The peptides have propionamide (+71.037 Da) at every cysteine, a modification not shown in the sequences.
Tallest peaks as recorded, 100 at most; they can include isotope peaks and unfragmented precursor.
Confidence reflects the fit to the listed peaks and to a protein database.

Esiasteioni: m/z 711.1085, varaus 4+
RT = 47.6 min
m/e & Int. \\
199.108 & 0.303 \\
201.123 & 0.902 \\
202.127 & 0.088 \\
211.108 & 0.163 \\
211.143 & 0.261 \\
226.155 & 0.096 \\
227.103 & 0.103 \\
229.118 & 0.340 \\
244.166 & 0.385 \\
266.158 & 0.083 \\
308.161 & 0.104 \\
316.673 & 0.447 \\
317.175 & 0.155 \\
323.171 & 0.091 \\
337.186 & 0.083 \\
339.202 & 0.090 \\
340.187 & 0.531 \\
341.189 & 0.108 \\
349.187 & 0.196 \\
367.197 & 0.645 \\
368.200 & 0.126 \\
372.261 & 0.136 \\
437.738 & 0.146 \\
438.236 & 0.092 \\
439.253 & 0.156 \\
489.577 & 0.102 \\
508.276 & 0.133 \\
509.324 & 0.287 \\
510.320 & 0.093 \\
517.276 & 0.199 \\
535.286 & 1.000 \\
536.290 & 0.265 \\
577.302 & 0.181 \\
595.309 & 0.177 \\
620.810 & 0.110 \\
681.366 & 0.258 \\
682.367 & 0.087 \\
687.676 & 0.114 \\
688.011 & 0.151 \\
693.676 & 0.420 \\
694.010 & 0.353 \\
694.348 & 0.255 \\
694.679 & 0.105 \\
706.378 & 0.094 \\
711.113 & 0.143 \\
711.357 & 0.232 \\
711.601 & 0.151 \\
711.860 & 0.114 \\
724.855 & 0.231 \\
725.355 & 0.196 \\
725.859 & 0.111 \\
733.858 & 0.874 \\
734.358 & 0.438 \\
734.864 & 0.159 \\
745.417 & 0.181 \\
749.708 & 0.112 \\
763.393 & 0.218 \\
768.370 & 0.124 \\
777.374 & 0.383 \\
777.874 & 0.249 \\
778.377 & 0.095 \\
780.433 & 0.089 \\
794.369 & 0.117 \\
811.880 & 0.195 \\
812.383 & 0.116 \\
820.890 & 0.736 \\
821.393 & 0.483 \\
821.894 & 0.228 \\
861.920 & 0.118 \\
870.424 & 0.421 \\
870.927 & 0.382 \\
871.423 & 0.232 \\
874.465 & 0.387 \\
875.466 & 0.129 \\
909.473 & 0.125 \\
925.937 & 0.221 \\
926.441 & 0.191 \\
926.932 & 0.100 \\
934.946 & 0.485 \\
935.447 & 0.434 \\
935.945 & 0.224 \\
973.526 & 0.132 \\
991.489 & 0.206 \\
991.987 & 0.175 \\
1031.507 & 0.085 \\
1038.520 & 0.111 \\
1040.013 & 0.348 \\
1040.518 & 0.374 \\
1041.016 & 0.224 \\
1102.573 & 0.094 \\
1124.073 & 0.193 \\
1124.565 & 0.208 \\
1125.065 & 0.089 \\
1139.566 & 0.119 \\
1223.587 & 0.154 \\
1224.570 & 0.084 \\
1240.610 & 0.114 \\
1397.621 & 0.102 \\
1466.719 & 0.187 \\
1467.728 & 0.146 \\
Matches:
- EVPAPTPAPLEVSSPETTEEVGDHKPK [99%]
Mods: none
Elemental formula: C124H197N31O45
Mass error: -1.1 ppm
Explained intensity: 83%
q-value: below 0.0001
Source protein: Na(+)/H(+) exchange regulatory cofactor NHE-RF3 (PDZK1, Q3T0X8)
Position in protein: 350-376
Protein's organism: Bos taurus
Precursor neutral mass: 2840.405 Da
Residues the ladder does not order: E1-V2, P3-T6, P7-A8, P15-E16, G22-D23, P26-K27
Identified fragments:
internal PAPTPA	535.286
a2	201.123
y13²⁺	733.858
y15²⁺	820.890
internal PAPT	367.197
internal PLE	340.187
y17²⁺	934.946
y15²⁺ 13C	821.393
y13²⁺ 13C	734.358
y17²⁺ 13C	935.447
y16²⁺	870.424
y19³⁺	693.676
y2	244.166
y14²⁺	777.374
y16²⁺ 13C	870.927
y19²⁺ 13C	1040.518
y19³⁺ 13C	694.010
y19²⁺	1040.013
b2	229.118
internal PT	199.108
y4	509.324
internal PAPTPA 13C	536.290
internal PL	211.143
y6	681.366
y19³⁺ 13C2	694.348
y14²⁺ 13C	777.874
y16²⁺ 13C2	871.423
y13-H2O²⁺	724.855
y15²⁺ 13C2	821.894
y17²⁺ 13C2	935.945
y19²⁺ 13C2	1041.016
y17-H2O²⁺	925.937
b8	763.393
y21²⁺ 13C	1124.565
y18²⁺	991.489
y13-H2O²⁺ 13C	725.355
y15-H2O²⁺	811.880
y21²⁺	1124.073
y17-H2O²⁺ 13C	926.441
y13	1466.719
b6-H2O	577.302
b6	595.309
y18²⁺ 13C	991.987
b2-H2O	211.108
y13²⁺ 13C2	734.864
internal PLEV	439.253
y11-NH3	1223.587
y13 13C	1467.728
y3	372.261
internal PAPLE	508.276
b10	973.526
internal PAPT 13C	368.200
y8	909.473
y14-H2O²⁺	768.370
y10	1139.566
y16-NH3²⁺	861.920
y15-H2O²⁺ 13C	812.383
y11	1240.610
y21³⁺	749.708
y13-H2O²⁺ 13C2	725.859
y9	1038.520
y11²⁺	620.810
internal PLE 13C	341.189
y19³⁺ 13C3	694.679
b3-H2O	308.161
internal PE	227.103
y13³⁺	489.577
y2-H2O	226.155
y14²⁺ 13C2	778.377
b11	1102.573
y7	780.433
y21²⁺ 13C2	1125.065
a2 13C	202.127
y6 13C	682.367
internal HK	266.158

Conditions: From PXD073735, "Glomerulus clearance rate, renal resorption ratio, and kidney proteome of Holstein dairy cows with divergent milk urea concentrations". The sample under study is from Bos taurus. Experimental condition: strain: German Holstein; material: kidney cortex and medulla; medium: total mixed ration, 15% crude protein. Proteins were proteolysed with trypsin. Instrument of acquisition: Q Exactive HF.